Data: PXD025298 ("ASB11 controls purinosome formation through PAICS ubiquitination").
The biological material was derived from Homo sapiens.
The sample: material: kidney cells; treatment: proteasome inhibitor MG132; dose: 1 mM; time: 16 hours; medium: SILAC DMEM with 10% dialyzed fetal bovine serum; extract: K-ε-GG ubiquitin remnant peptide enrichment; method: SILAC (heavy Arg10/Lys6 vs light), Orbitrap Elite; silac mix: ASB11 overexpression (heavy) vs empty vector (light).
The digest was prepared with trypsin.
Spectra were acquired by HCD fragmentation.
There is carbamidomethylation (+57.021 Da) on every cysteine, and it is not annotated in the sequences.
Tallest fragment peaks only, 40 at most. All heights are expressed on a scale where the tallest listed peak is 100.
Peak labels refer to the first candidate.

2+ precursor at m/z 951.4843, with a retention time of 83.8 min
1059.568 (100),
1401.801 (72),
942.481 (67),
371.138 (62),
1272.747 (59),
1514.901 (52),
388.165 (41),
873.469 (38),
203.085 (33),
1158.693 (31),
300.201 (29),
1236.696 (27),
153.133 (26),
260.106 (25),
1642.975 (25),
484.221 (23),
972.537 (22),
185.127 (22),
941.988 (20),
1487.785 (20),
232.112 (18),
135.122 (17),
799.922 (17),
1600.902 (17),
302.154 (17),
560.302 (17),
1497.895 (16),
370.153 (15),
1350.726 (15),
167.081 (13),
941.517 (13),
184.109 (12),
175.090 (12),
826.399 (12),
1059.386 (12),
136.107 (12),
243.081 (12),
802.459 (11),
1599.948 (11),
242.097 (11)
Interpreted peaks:
185.127 → y1
232.112 → a2
242.097 → b2-H2O
243.081 → b2-NH3
260.106 → b2
370.153 → b3-H2O
371.138 → b3-NH3
388.165 → b3
484.221 → b4-NH3
560.302 → y4
873.469 → y7
942.481 → parent-H2O 2+
972.537 → y8
1059.568 → y9
Match: QMQLENVSVALEFLDR(+10.01) (very strong, 99%)
Mods: a heavy SILAC label on R16
Molecular formula: C76[13C]6H134N18[15N]4O27S
Calculated mass: 1900.9592 Da
Share of listed intensity explained: 44%
Bonds covered: 7 of 15
Neutral mass: 1900.954 Da